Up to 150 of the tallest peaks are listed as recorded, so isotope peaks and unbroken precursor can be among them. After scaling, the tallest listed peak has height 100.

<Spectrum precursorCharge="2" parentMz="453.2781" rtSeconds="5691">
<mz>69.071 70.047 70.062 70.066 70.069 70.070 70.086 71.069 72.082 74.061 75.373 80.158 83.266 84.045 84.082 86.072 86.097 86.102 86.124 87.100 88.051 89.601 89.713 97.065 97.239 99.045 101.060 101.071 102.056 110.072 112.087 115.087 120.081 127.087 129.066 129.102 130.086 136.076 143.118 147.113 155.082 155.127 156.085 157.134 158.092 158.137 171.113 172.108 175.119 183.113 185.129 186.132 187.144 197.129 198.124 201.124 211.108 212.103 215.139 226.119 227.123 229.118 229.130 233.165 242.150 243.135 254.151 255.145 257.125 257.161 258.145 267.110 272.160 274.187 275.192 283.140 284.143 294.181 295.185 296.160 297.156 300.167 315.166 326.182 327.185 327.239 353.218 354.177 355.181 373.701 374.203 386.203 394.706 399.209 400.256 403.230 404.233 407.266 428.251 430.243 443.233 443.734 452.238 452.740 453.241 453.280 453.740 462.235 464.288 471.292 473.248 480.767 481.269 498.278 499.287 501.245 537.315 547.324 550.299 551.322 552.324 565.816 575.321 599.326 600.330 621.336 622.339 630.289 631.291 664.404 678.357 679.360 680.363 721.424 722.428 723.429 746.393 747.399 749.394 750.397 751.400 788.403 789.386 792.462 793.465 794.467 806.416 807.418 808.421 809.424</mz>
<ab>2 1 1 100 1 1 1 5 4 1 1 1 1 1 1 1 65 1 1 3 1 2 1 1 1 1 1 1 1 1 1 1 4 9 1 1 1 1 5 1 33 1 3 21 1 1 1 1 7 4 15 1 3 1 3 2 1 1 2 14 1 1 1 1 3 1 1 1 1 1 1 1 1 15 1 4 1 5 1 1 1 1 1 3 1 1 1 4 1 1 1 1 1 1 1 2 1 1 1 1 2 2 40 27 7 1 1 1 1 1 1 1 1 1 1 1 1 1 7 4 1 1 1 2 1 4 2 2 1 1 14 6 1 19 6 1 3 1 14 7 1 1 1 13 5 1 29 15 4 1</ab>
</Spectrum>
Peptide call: IAGISGIFK
Reliability: firm, 99%
Could also be: none in contention
Modifications: none
Elemental formula: C43H72N10O11
Mass error: +3.8 ppm
Matched intensity: 27%
Cleavages seen: 8 of 8
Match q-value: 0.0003
Peaks accounted for: 84.082 immonium K-17, 86.097 immonium L/I, 87.100 immonium L/I isotope, 120.081 immonium F, 129.102 y1-18, 130.086 y1-17, 147.113 y1, 157.134 a2, 158.137 a2 isotope, 185.129 b2, 186.132 b2 isotope, 242.150 b3, 258.145 internal GIS, 294.181 y2, 295.185 y2 isotope, 315.166 internal GISG, 407.266 y3, 453.280 p^2+, 464.288 y4, 551.322 y5, 552.324 y5 isotope, 664.404 y6, 721.424 y7, 722.428 y7 isotope, 723.429 y7 2nd isotope, 792.462 y8, 793.465 y8 isotope, 794.467 y8 2nd isotope
Probable second peptide in the scan: EVGITLFTVSHR/3 at m/z 453.59, with 175.119 y1, 229.118 b2, 399.209 y3, 498.278 y4, 599.326 y5, 746.393 y6

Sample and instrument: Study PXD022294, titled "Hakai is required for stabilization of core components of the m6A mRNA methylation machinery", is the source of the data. Sample from Drosophila melanogaster. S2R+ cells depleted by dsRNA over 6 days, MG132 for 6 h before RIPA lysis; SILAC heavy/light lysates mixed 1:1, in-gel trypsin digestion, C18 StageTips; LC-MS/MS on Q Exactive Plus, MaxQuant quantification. Sample details: strain: S2R+; material: cells; silac mix: Hakai knockdown (heavy) vs lacZ control knockdown (light), forward. Protease for the digest: trypsin. Acquisition: HCD on Q Exactive Plus.